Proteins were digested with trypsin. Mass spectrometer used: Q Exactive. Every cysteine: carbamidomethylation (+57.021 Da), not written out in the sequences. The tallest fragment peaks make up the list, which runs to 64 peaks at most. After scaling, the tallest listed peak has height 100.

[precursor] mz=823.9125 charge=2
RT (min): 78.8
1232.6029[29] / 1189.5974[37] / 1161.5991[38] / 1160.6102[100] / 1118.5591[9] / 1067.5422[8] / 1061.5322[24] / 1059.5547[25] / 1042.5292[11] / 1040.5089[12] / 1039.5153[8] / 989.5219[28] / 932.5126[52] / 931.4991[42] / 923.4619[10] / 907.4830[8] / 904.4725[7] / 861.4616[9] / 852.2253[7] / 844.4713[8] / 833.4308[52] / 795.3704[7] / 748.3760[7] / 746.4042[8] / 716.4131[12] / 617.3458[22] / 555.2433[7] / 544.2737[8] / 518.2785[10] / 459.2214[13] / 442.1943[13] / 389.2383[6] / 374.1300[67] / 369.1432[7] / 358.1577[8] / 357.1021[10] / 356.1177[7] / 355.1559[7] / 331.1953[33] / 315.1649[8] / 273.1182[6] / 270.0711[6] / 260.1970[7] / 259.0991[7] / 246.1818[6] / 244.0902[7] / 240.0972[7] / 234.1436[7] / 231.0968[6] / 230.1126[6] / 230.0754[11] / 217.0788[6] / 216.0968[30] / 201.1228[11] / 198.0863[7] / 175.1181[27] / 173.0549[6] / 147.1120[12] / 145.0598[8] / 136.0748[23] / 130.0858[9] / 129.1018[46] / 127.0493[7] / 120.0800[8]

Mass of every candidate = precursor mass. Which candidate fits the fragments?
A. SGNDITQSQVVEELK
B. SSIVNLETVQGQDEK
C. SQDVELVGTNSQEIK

Best fit: A
In terms of matched b and y ions, the counts are 13 for A, 1 for B and 4 for C.

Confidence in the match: 99%
Peaks accounted for: 147.1120 [y1], 260.1970 [y2], 389.2383 [y3], 518.2785 [y4], 617.3458 [y5], 716.4131 [y6], 844.4713 [y7], 931.4991 [y8], 1059.5547 [y9], 1160.6102 [y10], 145.0598 [b2], 259.0991 [b3], 374.1300 [b4], 129.1018 [y1-18], 130.0858 [y1-17], 1042.5292 [y9-17], 127.0493 [b2-18], 356.1177 [b4-18], 357.1021 [b4-17], 315.1649 [internal SQV], 358.1577 [internal VEE]